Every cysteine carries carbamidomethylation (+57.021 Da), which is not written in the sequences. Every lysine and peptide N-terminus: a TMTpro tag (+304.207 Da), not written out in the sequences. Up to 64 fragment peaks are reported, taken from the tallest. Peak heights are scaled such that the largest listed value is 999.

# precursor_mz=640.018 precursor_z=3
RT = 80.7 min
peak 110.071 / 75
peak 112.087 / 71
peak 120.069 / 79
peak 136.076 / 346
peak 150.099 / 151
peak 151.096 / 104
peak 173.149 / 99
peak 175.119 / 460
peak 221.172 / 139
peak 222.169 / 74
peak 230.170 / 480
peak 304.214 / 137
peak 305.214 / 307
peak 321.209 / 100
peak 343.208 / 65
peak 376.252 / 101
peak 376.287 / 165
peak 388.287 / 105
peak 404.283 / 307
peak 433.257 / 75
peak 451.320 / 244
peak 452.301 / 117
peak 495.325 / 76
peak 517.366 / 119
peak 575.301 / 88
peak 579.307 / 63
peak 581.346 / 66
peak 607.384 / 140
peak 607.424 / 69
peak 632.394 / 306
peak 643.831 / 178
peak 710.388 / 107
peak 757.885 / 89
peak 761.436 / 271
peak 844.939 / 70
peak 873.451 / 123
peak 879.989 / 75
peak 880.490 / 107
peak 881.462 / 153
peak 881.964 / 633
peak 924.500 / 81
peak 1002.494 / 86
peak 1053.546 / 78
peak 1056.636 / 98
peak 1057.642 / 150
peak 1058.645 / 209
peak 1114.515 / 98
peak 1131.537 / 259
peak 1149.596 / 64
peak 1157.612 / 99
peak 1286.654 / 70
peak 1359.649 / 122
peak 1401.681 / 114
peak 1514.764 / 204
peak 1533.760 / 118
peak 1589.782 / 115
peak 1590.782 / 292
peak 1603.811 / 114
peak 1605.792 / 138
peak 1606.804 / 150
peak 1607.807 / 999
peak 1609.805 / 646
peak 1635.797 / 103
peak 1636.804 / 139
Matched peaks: 175.12: y1, 607.42: y2, 304.21: y2 2+, 433.26: y4 2+, 1157.61: y6, 579.31: y6 2+, 1286.65: y7, 643.83: y7 2+, 1401.68: y8, 1514.76: y9, 757.89: y9 2+, 404.28: b1, 517.37: b2, 632.39: b3, 761.44: b4, 924.50: b5, 1053.55: b6, 376.29: a1, 112.09: imm. R-NH3, 136.08: imm. Y, 305.21: intact tag
Top candidate: VLDEYEEEKR (prob. 99%)
Calculated mass: 1917.0341 Da
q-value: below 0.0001
Protein: Nesprin-2 (SYNE2, Q8WXH0)
Residues: 1476-1485
Taxon: Homo sapiens

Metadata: The analysed material came from Homo sapiens. The proteins were cleaved with trypsin. Tandem mass spectra were obtained on Orbitrap Exploris 480 by means of HCD fragmentation.